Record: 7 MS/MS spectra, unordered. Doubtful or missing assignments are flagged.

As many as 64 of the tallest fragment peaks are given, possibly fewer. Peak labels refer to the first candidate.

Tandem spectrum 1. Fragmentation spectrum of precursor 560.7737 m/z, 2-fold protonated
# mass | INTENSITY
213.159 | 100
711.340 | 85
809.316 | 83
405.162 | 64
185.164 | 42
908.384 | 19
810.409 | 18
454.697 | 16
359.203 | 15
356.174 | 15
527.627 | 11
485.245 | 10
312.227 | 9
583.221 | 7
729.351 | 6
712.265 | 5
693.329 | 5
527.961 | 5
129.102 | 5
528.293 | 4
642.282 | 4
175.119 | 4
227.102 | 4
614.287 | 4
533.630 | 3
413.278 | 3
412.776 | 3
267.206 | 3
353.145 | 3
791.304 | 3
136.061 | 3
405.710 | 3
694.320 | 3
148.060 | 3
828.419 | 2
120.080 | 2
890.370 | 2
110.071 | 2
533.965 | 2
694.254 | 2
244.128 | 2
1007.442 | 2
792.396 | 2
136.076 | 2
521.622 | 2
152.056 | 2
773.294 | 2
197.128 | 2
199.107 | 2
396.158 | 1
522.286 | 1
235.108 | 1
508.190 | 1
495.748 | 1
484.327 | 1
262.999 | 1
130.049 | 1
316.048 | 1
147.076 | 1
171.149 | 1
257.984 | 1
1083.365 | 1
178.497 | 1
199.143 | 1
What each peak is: 175.119 = y1, 359.203 = y3, 583.221 = y5, 712.265 = y6, 809.316 = y7, 405.162 = y7^2, 908.384 = y8, 454.697 = y8^2, 213.159 = b2, 312.227 = b3, 508.190 = y4-18, 485.245 = y5-98, 614.287 = y6-98, 694.254 = y6-18, 711.340 = y7-98, 791.304 = y7-18, 356.174 = y7-98^2, 396.158 = y7-18^2, 810.409 = y8-98, 890.370 = y8-18, 405.710 = y8-98^2, 185.164 = a2, 171.149 = int VV-28, 197.128 = int VP, 199.107 = int PE-28, 199.143 = int VV, 227.102 = int PE
Proposed peptides:
1. IVVPEGS(+79.97)PSR (prob. 0.98)
Calculated mass: 1119.5325 Da | Precursor error: +0.3 ppm | Order taken from the database: I1-V2, G6-S7, P8-S9

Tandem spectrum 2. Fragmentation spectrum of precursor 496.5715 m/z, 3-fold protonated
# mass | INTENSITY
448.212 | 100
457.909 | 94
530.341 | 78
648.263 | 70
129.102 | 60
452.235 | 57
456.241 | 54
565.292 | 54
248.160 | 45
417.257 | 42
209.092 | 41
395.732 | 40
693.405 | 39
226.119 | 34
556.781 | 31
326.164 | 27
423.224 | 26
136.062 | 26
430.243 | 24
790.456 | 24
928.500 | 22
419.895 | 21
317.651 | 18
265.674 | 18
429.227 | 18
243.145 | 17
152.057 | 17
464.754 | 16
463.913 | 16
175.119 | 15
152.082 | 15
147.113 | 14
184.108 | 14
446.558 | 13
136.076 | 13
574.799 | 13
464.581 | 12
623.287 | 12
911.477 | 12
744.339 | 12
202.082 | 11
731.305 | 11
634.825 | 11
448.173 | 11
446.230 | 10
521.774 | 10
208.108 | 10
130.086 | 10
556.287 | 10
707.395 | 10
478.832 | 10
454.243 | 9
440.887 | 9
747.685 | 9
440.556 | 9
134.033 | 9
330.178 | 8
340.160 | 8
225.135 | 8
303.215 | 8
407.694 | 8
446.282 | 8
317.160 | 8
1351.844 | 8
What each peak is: 175.119 = y1, 303.215 = y2, 417.257 = y3, 530.341 = y4, 265.674 = y4^2, 693.405 = y5, 790.456 = y6, 395.732 = y6^2, 623.287 = y10^2, 243.145 = b2, 330.178 = b3, 430.243 = y7-98^2, 225.135 = b2-18, 226.119 = b2-17, 463.913 = precursor-98^3, 136.076 = immonium Y
Proposed peptides:
1. NKSNSS(+79.97)PYLNKR (prob. 0.95)
Calculated mass: 1486.6930 Da | Precursor error: -0.2 ppm | Order taken from the database: N1-K2, N4-S6

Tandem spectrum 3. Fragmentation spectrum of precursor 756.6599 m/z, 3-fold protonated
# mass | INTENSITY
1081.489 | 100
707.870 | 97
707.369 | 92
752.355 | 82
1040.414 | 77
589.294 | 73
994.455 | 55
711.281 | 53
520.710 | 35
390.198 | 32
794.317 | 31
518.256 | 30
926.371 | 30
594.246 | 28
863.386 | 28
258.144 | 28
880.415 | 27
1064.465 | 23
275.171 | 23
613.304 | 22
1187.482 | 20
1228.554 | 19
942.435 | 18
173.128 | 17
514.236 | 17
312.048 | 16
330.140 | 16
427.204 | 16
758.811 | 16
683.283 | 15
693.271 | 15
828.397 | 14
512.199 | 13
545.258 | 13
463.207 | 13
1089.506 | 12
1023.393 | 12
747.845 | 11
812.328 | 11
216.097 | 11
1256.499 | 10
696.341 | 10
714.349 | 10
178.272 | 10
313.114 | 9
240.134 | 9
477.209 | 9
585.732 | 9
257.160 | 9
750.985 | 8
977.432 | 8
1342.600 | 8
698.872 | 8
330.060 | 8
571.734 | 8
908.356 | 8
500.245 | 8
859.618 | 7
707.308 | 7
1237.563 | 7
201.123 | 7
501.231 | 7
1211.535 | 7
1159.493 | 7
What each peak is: 275.171 = y2, 390.198 = y3, 518.256 = y4, 589.294 = y5, 752.355 = y6, 880.415 = y7, 994.455 = y8, 1081.489 = y9, 1228.554 = y10, 1342.600 = y11, 711.281 = b6, 812.328 = b7, 926.371 = b8, 1040.414 = b9, 520.710 = b9^2, 1187.482 = b10, 594.246 = b10^2, 758.811 = b13^2, 257.160 = y2-18, 258.144 = y2-17, 500.245 = y4-18, 501.231 = y4-17, 863.386 = y7-17, 977.432 = y8-17, 1064.465 = y9-17, 1211.535 = y10-17, 427.204 = b4-98, 514.236 = b5-98, 613.304 = b6-98, 693.271 = b6-18, 714.349 = b7-98, 794.317 = b7-18, 828.397 = b8-98, 908.356 = b8-18, 942.435 = b9-98, 1023.393 = b9-17, 512.199 = b9-17^2, 1089.506 = b10-98, 545.258 = b10-98^2, 585.732 = b10-17^2, 1256.499 = b11-18, 683.283 = a6, 1159.493 = a10, 750.985 = precursor-17^3, 173.128 = int VT-28, 201.123 = int VT, 216.097 = int TN, 330.140 = int TNN, 477.209 = int TNNF
Proposed peptides:
1. RSNS(+79.97)SVTNNFSNQYAQDQK (prob. 0.60)
2. RS(+79.97)NSSVTNNFSNQYAQDQK (prob. 0.40)
The peaks do not settle the modification site.

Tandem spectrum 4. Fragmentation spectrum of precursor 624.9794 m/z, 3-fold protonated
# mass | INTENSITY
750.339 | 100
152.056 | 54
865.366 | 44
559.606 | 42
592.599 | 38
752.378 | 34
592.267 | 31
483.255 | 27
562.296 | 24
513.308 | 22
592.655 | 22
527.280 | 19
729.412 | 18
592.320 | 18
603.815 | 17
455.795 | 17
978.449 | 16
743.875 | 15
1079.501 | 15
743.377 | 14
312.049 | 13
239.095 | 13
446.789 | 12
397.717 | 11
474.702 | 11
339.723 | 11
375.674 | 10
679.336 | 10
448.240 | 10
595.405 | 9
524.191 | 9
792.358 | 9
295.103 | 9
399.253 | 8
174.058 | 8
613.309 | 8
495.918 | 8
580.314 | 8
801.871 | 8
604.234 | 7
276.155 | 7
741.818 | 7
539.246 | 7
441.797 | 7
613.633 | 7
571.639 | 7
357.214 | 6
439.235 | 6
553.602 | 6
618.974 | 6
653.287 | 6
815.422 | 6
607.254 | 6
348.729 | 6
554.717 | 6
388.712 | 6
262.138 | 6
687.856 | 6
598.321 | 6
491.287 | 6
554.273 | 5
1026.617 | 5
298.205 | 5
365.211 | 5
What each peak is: 262.138 = y2, 539.246 = y4, 653.287 = y5, 750.339 = y6, 375.674 = y6^2, 865.366 = y7, 978.449 = y8, 1079.501 = y9, 397.717 = b6^2, 448.240 = b7^2, 562.296 = b9^2, 595.405 = b5-98, 298.205 = b5-98^2, 348.729 = b6-98^2, 388.712 = b6-18^2, 399.253 = b7-98^2, 439.235 = b7-18^2, 455.795 = b8-98^2, 513.308 = b9-98^2, 592.320 = precursor-98^3, 618.974 = precursor-18^3, 604.234 = int PNNYD, 592.655 = precursor-98^3 isotope
Proposed peptides:
1. KRKS(+79.97)ITTIDPNNYDK (prob. 0.95)
Calculated mass: 1871.9142 Da | Precursor error: +1.1 ppm | Order taken from the database: K1-T6, N12-Y13, D14-K15

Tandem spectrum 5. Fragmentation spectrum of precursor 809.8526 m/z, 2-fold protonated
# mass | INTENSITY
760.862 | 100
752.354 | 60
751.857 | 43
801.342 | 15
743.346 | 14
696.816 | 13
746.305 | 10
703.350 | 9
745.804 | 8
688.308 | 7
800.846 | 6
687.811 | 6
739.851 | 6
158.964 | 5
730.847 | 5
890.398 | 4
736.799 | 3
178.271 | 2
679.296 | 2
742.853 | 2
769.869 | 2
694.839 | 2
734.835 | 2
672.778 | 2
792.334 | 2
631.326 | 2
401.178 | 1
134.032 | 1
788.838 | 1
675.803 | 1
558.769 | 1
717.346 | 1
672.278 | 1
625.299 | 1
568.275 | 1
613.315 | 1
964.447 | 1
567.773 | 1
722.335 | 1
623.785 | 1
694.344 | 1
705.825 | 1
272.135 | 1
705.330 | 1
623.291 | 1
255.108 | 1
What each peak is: 272.135 = b2, 401.178 = b3, 672.278 = b10^2, 736.799 = b11^2, 964.447 = y8-98, 625.299 = y10-98^2, 703.350 = y11-98^2, 255.108 = b2-17, 558.769 = b9-98^2, 623.291 = b10-98^2, 687.811 = b11-98^2, 760.862 = precursor-98^2, 800.846 = precursor-18^2, 801.342 = precursor-17^2, 623.785 = b10-98^2 isotope, 672.778 = b10^2 isotope, 688.308 = b11-98^2 isotope
Proposed peptides:
1. DRERGS(+79.97)YRNEEK (prob. 0.99)
Calculated mass: 1617.6897 Da | Precursor error: +0.6 ppm | Order taken from the database: D1-R2, R4-E10

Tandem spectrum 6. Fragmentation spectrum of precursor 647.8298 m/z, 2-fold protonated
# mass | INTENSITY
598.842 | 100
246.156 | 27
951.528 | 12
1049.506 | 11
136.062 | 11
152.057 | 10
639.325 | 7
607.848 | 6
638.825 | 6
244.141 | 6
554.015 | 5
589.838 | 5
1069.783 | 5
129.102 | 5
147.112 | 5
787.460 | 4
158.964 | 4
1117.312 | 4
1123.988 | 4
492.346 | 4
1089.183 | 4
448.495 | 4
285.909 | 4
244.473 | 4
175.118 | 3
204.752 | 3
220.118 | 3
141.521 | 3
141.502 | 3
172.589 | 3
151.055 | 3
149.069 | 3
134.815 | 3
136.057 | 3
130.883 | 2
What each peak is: none
Proposed peptides: unassigned

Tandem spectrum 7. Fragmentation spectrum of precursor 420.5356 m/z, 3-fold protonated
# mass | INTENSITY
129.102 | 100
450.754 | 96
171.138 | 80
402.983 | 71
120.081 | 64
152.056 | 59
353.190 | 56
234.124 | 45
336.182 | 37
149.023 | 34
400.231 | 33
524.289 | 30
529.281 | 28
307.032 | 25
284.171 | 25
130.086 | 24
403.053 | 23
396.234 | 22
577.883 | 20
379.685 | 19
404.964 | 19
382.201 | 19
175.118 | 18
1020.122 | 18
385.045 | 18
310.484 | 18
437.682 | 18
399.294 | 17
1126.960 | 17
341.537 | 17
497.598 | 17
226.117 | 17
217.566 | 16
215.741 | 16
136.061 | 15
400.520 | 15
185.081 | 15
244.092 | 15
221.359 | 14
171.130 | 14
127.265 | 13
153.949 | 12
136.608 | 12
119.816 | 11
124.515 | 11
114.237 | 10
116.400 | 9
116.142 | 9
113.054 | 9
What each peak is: none
Proposed peptides: no peptide assigned

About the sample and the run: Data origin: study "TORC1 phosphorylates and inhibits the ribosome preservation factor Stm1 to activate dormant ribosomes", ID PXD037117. Organisms in this study: Saccharomyces cerevisiae and Homo sapiens. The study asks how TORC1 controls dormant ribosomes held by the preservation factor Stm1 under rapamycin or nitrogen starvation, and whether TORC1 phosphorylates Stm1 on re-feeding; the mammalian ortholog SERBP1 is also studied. Instrument for these spectra: Orbitrap Fusion Lumos.